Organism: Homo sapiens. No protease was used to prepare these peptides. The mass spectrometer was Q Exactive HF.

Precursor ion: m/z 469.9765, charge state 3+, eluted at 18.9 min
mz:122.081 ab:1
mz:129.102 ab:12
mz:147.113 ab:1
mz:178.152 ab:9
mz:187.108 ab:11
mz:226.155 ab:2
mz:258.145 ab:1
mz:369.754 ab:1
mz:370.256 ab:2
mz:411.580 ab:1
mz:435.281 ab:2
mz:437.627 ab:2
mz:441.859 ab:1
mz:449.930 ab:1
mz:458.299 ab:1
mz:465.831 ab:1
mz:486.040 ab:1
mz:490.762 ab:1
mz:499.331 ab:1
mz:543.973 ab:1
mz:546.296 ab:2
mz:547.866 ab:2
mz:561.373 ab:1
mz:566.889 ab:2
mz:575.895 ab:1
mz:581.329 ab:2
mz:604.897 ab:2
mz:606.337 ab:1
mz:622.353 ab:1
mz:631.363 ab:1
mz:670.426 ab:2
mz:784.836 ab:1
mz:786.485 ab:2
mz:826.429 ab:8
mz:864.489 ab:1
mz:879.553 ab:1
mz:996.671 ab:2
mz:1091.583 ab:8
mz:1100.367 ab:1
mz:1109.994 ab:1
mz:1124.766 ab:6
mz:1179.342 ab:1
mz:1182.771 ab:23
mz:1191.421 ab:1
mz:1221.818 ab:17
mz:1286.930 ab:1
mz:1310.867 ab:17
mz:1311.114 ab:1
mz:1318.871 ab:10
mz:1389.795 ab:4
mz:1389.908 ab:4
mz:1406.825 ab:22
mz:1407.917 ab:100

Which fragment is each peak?
187.108 (y2+); 258.145 (y3+); 670.426 (y7+); 435.281 (y9++); 499.331 (y10++); 1182.771 (y12+); 1310.867 (y13+); 437.627 (y13+++); 226.155 (b2+); 369.754 (b7++); 575.895 (b11++); 1221.818 (b12+); 1318.871 (b13+); 566.889 (b11-H2O++); 1407.917 (parent+)

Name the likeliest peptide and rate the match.
PKGKKAKGKKVAPA (secure)